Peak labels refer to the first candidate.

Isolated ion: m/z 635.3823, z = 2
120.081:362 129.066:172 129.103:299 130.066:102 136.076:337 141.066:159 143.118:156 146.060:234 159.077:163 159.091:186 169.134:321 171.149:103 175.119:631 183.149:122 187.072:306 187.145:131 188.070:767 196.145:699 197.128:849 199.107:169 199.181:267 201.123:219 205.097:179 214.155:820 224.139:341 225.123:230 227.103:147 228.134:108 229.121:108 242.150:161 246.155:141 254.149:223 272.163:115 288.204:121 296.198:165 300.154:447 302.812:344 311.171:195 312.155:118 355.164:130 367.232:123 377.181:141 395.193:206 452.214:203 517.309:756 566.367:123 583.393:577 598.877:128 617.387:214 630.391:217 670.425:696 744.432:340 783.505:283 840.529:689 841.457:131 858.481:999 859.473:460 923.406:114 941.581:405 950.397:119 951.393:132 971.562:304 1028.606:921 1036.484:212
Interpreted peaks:
1028.606  y10
214.155  a2
670.425  y6
840.529  y8
175.119  y1
583.393  y5
941.581  y9
224.139  b2-H2O
783.505  y7
225.123  b2-NH3
311.171  b3-H2O
296.198  internal-PVV
242.150  b2
566.367  y5-NH3
288.204  y2
312.155  b3-NH3
Peptide candidates:
1. QLSTGLSPVVLR 99%
Mods: none | Formula: C56H100N16O17 | Precursor error: +3.8 ppm | Backbone bonds with an ion: 8 of 11 | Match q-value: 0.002

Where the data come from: Conditions of this sample: material: conidial surface peptides (trypsin shaving); medium: potato dextrose agar. The sample was digested using trypsin. Recorded on Q Exactive HF.